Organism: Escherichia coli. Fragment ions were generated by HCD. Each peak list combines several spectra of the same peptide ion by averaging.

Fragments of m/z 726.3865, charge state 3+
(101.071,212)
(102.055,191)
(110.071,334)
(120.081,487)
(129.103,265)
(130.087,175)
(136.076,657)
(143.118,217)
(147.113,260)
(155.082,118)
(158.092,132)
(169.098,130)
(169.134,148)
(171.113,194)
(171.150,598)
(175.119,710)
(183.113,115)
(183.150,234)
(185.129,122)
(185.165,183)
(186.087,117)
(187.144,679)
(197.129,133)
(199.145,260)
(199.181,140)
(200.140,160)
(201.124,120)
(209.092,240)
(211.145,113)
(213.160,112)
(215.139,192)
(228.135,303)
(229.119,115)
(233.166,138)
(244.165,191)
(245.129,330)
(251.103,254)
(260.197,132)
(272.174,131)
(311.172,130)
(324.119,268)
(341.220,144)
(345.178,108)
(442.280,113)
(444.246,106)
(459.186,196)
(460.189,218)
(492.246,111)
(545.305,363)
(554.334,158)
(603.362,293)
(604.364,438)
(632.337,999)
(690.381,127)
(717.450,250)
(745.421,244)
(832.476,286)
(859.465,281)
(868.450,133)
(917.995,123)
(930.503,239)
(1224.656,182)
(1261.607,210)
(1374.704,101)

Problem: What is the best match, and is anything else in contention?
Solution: VVSSGLFLIDSEANISGALER
Reliability: 99%
Next best: none in contention

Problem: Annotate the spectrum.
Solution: 102.055 E immonium | 120.081 F immonium | 158.092 y1-NH3 | 171.150 a2 | 175.119 y1 | 199.145 b2 | 345.178 internal-SSGL | 545.305 y5 | 632.337 y6 | 690.381 b7 | 745.421 y7 | 859.465 y8 | 930.503 y9 | 1261.607 y12

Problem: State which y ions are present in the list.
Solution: y1, y5, y6, y7, y8, y9 and y12.